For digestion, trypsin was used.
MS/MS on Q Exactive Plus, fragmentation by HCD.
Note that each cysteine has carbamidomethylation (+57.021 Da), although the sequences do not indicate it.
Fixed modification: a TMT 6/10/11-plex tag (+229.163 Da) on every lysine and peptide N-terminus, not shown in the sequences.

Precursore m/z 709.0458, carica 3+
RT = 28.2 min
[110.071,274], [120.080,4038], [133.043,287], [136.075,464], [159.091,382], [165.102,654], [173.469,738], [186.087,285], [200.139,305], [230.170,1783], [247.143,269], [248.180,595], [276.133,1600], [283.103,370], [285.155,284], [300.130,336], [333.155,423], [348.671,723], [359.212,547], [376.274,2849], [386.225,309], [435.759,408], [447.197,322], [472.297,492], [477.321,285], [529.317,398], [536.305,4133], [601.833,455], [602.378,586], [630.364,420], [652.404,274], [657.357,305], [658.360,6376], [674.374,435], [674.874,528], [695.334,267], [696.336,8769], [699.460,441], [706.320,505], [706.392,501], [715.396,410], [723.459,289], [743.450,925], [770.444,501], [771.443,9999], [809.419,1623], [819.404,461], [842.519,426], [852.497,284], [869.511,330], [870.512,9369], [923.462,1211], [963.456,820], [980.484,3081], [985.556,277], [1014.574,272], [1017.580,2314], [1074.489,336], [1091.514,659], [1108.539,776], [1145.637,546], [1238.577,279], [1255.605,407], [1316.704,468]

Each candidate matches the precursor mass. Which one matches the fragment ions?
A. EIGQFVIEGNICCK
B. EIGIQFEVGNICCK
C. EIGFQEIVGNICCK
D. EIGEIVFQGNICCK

Answer: D, EIGEIVFQGNICCK. The number of matched b and y ions is 12 for A, 12 for B, 12 for C and 18 for D.

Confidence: 99%
Marked peaks:
120.080 imm F
133.043 imm C(cam)
186.087 QG internal
230.170 intact tag
247.143 VF internal
276.133 FQ internal
285.155 GNI internal
300.130 QGN internal
333.155 FQG internal
348.671 y3^2+
359.212 b1
376.274 y1
447.197 FQGN internal
472.297 b2
529.317 b3
536.305 y2
630.364 a4
658.360 b4
696.336 y3
743.450 a5
771.443 b5
809.419 y4
842.519 a6
852.497 b6-18
870.512 b6
923.462 y5
963.456 y6-17
980.484 y6
1017.580 b7
1091.514 y7-17
1108.539 y7
1145.637 b8
1238.577 y8-17
1255.605 y8
1316.704 b10